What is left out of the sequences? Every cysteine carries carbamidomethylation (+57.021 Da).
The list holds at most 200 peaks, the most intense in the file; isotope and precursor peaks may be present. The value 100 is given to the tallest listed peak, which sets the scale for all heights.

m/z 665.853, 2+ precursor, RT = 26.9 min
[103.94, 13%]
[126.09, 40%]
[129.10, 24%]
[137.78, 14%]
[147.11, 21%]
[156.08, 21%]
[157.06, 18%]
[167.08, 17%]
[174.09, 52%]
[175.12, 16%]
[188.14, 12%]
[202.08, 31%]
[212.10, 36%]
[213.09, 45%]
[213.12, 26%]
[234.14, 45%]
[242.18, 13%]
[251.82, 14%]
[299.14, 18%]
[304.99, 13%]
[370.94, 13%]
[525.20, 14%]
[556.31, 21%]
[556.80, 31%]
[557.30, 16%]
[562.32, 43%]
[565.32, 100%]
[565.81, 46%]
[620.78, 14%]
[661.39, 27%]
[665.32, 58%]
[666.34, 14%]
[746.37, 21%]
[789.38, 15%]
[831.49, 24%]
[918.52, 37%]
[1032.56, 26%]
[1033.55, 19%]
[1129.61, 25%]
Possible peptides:
  NSPNSK(ac)VNTLSK, probability 99%
Modifications: acetylation on K6 | Formula: C55H95N17O21 | Cleavages seen: 8 of 11 | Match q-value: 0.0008 | Observed mass: 1329.691 Da | Peptide ends: one end was not made by the enzyme | Order not shown by the fragments: N1-S2, N8-L10
Assignments:
- 565.32: y(10)++
- 174.09: a(2)
- 565.81: y(10)++ iso1
- 234.14: y(2)
- 562.32: y(5)
- 126.09: K(ac)-NH3 immonium
- 918.52: y(8)
- 212.10: internal PN
- 556.80: y(10)-NH3++
- 202.08: b(2)
- 661.39: y(6)
- 1032.56: y(9)
- 1129.61: y(10)
- 129.10: y(1)-H2O
- 831.49: y(7)
- 556.31: y(10)-H2O++
- 147.11: y(1)
- 299.14: b(3)

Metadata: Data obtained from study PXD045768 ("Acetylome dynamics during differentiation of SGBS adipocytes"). The biological source of the sample is Homo sapiens. Sample conditions: strain: SGBS; material: differentiating adipocytes (cells); treatment: adipogenic differentiation; extract: acetyl-lysine immunoaffinity enriched peptides. Proteins were subjected to digestion with trypsin. Measured on Q Exactive HF.